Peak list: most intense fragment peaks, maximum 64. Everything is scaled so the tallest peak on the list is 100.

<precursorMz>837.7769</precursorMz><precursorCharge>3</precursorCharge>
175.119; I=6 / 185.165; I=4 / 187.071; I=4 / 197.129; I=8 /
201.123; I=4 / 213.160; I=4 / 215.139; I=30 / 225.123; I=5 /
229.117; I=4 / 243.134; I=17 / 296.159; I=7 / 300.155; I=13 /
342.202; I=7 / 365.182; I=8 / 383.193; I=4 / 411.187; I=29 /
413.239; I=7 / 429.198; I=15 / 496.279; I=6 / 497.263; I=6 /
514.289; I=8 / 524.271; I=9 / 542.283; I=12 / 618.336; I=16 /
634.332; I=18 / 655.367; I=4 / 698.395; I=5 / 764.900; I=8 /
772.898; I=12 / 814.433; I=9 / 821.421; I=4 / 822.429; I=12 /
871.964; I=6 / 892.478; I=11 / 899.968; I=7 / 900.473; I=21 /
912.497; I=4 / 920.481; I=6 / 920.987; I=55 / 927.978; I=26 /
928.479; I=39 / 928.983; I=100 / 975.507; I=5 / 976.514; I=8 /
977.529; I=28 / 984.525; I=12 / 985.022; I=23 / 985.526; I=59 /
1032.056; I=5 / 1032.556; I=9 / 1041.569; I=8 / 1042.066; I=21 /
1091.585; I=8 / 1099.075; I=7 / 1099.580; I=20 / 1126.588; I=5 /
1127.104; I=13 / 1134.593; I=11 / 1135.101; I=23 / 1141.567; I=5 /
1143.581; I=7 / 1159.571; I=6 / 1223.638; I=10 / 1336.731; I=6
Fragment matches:
175.119 y1
634.332 y5
1159.571 y10
772.898 y14^2
822.429 y15^2
871.964 y16^2
900.473 y17^2
928.983 y18^2
985.526 y19^2
1042.066 y20^2
1099.580 y21^2
1135.101 y22^2
243.134 b2
429.198 b4
542.283 b5
655.367 b6
1141.567 y10-18
976.514 y19-18^2
1126.588 y22-17^2
225.123 b2-18
296.159 b3-18
411.187 b4-18
524.271 b5-18
215.139 a2
514.289 a5
187.071 int. AD
201.123 int. IS
229.117 int. DL
300.155 int. LAD
342.202 int. DLL
413.239 int. LADL
Shortlist:
* ELADLLGGVVGATRPAIEDGW(+15.99)ISR, probability 0.50
* ELADLLGGVVGATRP(+15.99)AIEDGWISR, probability 0.20
* another sequence or form, probability 0.30
Localization is not certain.
Observed mass: 2510.309 Da

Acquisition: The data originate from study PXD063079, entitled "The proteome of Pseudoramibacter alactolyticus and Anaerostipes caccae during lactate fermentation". Species in the dataset: Anaerostipes caccae and Pseudoramibacter alactolyticus. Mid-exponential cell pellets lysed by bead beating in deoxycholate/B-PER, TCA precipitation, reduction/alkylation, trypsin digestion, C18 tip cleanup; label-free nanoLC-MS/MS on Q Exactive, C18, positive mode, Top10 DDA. Conditions of this sample: material: cells; time: mid-exponential phase. Enzymatic digestion was performed using trypsin. Acquisition: HCD on Q Exactive.